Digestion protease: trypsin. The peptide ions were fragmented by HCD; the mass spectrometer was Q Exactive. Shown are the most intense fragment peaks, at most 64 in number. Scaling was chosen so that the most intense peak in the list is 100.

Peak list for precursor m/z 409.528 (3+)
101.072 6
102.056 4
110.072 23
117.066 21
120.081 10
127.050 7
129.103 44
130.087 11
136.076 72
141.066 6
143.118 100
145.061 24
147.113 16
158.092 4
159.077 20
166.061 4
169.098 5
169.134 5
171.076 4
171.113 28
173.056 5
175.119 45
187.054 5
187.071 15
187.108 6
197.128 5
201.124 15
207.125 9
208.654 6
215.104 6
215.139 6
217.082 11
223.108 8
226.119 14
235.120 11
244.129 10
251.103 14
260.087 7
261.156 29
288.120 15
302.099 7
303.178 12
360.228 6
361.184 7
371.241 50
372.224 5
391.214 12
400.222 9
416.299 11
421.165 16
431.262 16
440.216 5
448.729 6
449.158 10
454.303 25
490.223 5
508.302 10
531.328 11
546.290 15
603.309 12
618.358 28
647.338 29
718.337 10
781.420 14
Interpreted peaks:
m/z 117.07: a2
m/z 127.05: b2-H2O
m/z 136.08: Y immonium
m/z 145.06: b2
m/z 158.09: y1-NH3
m/z 175.12: y1
m/z 208.65: y3²⁺
m/z 260.09: b3
m/z 302.10: DAD internal
m/z 391.21: y6²⁺
m/z 416.30: y3
m/z 440.22: y7-NH3²⁺
m/z 448.73: y7²⁺
m/z 531.33: y4
m/z 618.36: y5
m/z 781.42: y6
Call: SGDADYSDLKR
Posterior probability: 99%
Also possible: none found
PTMs: none
Chemical formula: C50H79N15O21
Monoisotopic mass: 1225.5575 Da
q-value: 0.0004